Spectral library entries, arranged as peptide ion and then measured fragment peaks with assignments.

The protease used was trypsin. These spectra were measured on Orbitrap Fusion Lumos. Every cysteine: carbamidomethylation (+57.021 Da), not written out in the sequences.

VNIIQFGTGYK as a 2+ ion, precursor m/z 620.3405
102.055	2	?
110.071	2	?
120.081	4	immonium F
127.087	2	?
129.102	3	y1-H2O+
130.086	2	y1-NH3+
136.075	3	immonium Y
147.113	5	y1+
169.097	9	?
173.128	1	?
175.119	2	?
178.214	2	?
186.123	7	a2+
197.092	15	b2-NH3+
199.180	6	internal-II-CO
200.139	13	internal-NI-CO
201.123	4	?
209.140	3	?
214.118	100	b2+
227.176	2	internal-II
228.135	6	internal-NI
229.118	3	?
233.164	6	?
237.135	2	?
242.150	4	internal-IQ
261.159	3	?
282.181	13	?
299.207	2	a3+
310.175	6	y2+
327.202	31	b3+
341.217	3	internal-NII
351.165	2	?
355.234	2	internal-IIQ
367.197	8	y3+
391.696	2	y7-H2O++
393.216	2	?
395.265	10	?
410.239	4	?
417.179	2	?
456.187	6	?
468.245	8	y4+
474.201	4	?
498.235	3	?
507.257	3	y5-H2O+
525.266	21	y5+
568.343	1	b5+
636.288	2	?
654.291	2	?
663.314	2	?
672.332	39	y6+
749.360	2	?
765.358	2	?
782.381	10	y7-H2O+
783.368	40	y7-NH3+
800.391	44	y7+
878.454	3	?
895.467	3	y8-H2O+
913.476	75	y8+
923.463	2	?
999.486	1	?
1013.517	1	?
1026.558	31	y9+
1140.608	9	y10+
1151.574	2	?
Certainty: 0.99

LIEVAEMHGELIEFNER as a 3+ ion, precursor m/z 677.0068
110.071	14	immonium H
115.085	3	?
119.678	3	?
120.081	3	immonium F
126.805	3	?
129.102	5	?
136.076	4	?
147.113	7	?
175.119	14	y1+
187.144	7	?
194.321	4	?
197.722	4	?
198.123	5	?
199.180	100	a2+
201.087	9	internal-AE
201.123	8	internal-EV-CO
215.137	5	internal-IE-CO
226.119	19	?
227.175	25	b2+
229.118	6	internal-EV
243.134	9	internal-IE
250.937	5	?
269.108	5	internal-MH
278.153	6	?
328.112	4	?
356.218	8	b3+
429.197	10	internal-EVAE
470.266	5	?
503.287	5	internal-LIEF
550.300	7	?
565.272	18	y4+
568.253	6	?
628.355	5	?
679.296	6	?
687.825	7	y11++
694.316	34	y5+
780.393	6	?
782.410	8	?
807.400	18	y6+
865.345	8	?
892.910	24	y15-H2O++
912.452	15	?
913.451	18	?
914.440	6	?
920.467	19	?
958.967	7	?
978.455	5	?
996.462	6	?
1049.519	17	y8+
1106.547	70	y9+
1108.560	8	?
1120.531	11	?
1138.562	50	?
1243.591	24	?
1243.611	41	y10+
1374.639	11	y11+
1375.624	6	?
1574.723	47	y13+
1673.790	29	y14+
1802.837	60	y15+
Certainty: 0.99

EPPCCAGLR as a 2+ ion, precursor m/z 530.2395
110.071	1	?
115.087	3	?
129.102	2	?
141.102	2	?
158.092	1	y1-NH3+
167.080	1	?
169.097	2	?
169.133	2	?
175.119	8	y1+
178.211	1	?
181.097	18	?
197.129	1	?
199.107	7	a2+
209.092	12	b2-H2O+
227.103	2	b2+
230.095	6	internal-PC-CO
258.090	4	internal-PC
260.197	1	?
268.165	1	?
271.176	1	y2-NH3+
272.124	2	?
275.117	2	?
288.202	11	y2+
306.144	2	b3-H2O+
307.144	2	?
327.112	2	?
345.224	9	y3+
368.663	1	y6++
394.173	3	?
416.259	12	y4+
418.122	2	internal-PCC
495.730	1	?
512.321	1	?
513.287	1	?
559.264	1	y5-NH3+
576.291	21	y5+
596.234	1	?
681.251	2	?
736.319	25	y6+
742.363	1	?
776.323	2	?
794.333	2	?
816.363	1	?
833.373	100	y7+
893.409	1	?
930.429	12	y8+
Certainty: 0.99

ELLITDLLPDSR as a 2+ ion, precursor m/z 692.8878
129.089	1	?
129.101	1	?
169.127	1	?
175.118	5	y1+
197.128	6	?
199.179	10	internal-LL-CO
215.139	39	a2+
225.123	8	b2-H2O+
227.175	5	internal-LL
243.133	57	b2+
245.122	2	y2-NH3+
262.150	51	y2+
269.184	2	?
310.213	4	?
330.166	7	internal-ITD
338.206	10	b3-H2O+
344.181	2	?
356.217	23	b3+
377.177	2	y3+
423.296	3	?
443.249	4	internal-LITD
451.288	2	b4-H2O+
457.204	9	y4-NH3+
469.301	2	b4+
474.230	34	y4+
506.281	1	y9-H2O++
539.237	1	?
552.335	3	b5-H2O+
556.332	2	?
572.292	3	?
587.312	19	y5+
667.360	2	b6-H2O+
685.370	3	b6+
700.398	34	y6+
815.423	29	y7+
872.437	2	?
898.464	3	y8-H2O+
916.471	100	y8+
1029.555	46	y9+
1142.644	17	y10+
Certainty: 0.99